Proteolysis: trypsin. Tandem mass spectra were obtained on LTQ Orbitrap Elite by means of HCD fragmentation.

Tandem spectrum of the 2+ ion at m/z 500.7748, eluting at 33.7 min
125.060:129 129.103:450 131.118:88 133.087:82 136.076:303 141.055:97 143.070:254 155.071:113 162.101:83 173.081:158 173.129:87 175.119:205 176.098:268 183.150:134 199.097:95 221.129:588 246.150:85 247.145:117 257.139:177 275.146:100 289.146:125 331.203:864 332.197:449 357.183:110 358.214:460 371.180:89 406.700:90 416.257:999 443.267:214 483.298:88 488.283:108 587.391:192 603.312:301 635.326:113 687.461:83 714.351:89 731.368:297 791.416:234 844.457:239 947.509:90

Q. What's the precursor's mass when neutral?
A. It comes to 999.535 Da, via (m/z − 1.00728) × 2.

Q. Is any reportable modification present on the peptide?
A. Nope.

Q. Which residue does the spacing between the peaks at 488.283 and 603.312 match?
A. Gap: 115.029 | Match: aspartate (D) | Residue mass: 115.027

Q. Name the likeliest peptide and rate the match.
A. {"GVLQDLAER": 0.99}

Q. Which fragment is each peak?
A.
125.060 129 ?
129.103 450 a2+
131.118 88 ?
133.087 82 ?
136.076 303 ?
141.055 97 ?
143.070 254 ?
155.071 113 ?
162.101 83 ?
173.081 158 ?
173.129 87 ?
175.119 205 y1+
176.098 268 ?
183.150 134 ?
199.097 95 ?
221.129 588 ?
246.150 85 ?
247.145 117 ?
257.139 177 ?
275.146 100 ?
289.146 125 ?
331.203 864 ?
332.197 449 ?
357.183 110 y3-H2O+
358.214 460 ?
371.180 89 ?
406.700 90 ?
416.257 999 ?
443.267 214 ?
483.298 88 ?
488.283 108 y4+
587.391 192 ?
603.312 301 y5+
635.326 113 ?
687.461 83 ?
714.351 89 y6-NH3+
731.368 297 y6+
791.416 234 ?
844.457 239 y7+
947.509 90 ?

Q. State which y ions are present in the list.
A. y1, y4, y5, y6 and y7.

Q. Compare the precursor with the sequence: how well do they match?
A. The calculated m/z equals 500.7747; accordingly, the error equals +0.1 ppm.

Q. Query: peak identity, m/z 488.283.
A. m/z 488.283 represents y4+, namely the last 4 residues (LAER), charge 1+.

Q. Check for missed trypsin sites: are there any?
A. No.